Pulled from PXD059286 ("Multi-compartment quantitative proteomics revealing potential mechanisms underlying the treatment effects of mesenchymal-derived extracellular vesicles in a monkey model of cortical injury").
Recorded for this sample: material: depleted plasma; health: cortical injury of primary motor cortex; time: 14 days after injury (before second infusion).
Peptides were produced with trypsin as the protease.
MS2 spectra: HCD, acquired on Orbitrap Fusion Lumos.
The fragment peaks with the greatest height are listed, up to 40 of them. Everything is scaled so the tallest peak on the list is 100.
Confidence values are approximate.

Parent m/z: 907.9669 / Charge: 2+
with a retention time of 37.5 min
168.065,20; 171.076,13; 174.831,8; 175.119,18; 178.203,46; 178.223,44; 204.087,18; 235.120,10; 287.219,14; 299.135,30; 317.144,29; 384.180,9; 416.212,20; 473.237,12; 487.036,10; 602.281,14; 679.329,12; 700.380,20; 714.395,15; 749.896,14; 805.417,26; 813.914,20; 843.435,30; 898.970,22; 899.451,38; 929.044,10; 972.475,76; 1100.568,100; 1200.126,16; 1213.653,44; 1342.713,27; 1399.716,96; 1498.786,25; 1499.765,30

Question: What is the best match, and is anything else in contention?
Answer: STQVGEIKEETTSHLR [confident, 99%]

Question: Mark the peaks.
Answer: y1+ 175.119, y6+ 714.395, y7+ 843.435, y8+ 972.475, y9+ 1100.568, y10+ 1213.653, y11+ 1342.713, y12+ 1399.716, y13+ 1498.786, y13++ 749.896, y14++ 813.914, b3+ 317.144, b4+ 416.212, b5+ 473.237, b6+ 602.281, y14-NH3++ 805.417, b2-H2O+ 171.076, b3-H2O+ 299.135, p-H2O++ 898.970, p-NH3++ 899.451

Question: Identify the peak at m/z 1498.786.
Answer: At m/z 1498.786 the ion is y13+, which denotes the last 13 residues (VGEIKEETTSHLR), charge 1+.

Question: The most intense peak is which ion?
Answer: The signal at m/z 1100.568 corresponds to y9+, namely the last 9 residues (KEETTSHLR), charge 1+.

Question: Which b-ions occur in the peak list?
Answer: b3, b4, b5 and b6.